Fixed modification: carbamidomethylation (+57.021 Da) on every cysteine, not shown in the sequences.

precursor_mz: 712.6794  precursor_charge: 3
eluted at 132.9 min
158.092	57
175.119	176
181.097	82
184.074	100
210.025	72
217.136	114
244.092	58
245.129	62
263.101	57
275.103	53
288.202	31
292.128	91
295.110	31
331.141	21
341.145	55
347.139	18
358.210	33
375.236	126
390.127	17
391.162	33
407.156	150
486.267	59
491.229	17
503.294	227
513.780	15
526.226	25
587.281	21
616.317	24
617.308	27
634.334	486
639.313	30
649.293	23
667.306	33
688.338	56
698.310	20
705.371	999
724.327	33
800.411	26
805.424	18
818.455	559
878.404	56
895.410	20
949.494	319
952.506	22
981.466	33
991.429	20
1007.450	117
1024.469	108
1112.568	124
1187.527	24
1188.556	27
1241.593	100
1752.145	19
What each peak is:
158.09	y1-NH3+
175.12	y1+
244.09	internal QD
263.10	internal DF
275.10	b2-NH3+
288.20	y2+
292.13	b2+
295.11	internal YM
331.14	internal AMQ
347.14	internal MQS
358.21	y3-NH3+
375.24	y3+
390.13	b3-NH3+
391.16	internal QDF
407.16	b3+
486.27	y4-NH3+
503.29	y4+
616.32	y5-H2O+
617.31	y5-NH3+
634.33	y5+
639.31	a5+
649.29	b5-H2O+
667.31	b5+
688.34	y6-NH3+
705.37	y6+
724.33	b6+
818.46	y7+
878.40	b7-NH3+
949.49	y8+
981.47	b16++
1007.45	b8-NH3+
1024.47	b8+
1112.57	y9+
1187.53	b9+
1241.59	y10+
Plausible peptides:
1. YQDFLGK[+43.0058]EYMIAMQSLR [90%]
PTMs: carbamylation on K7 | Matched intensity: 86% | Bonds covered: 14 of 16 | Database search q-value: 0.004 | Neutral mass: 2135.016 Da | Order not shown by the fragments: Y1-Q2, F4-L5

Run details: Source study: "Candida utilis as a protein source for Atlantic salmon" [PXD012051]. Species of origin: Salmo salar. Sample details: material: blood plasma. The protease used was trypsin. Which instrument? Q Exactive.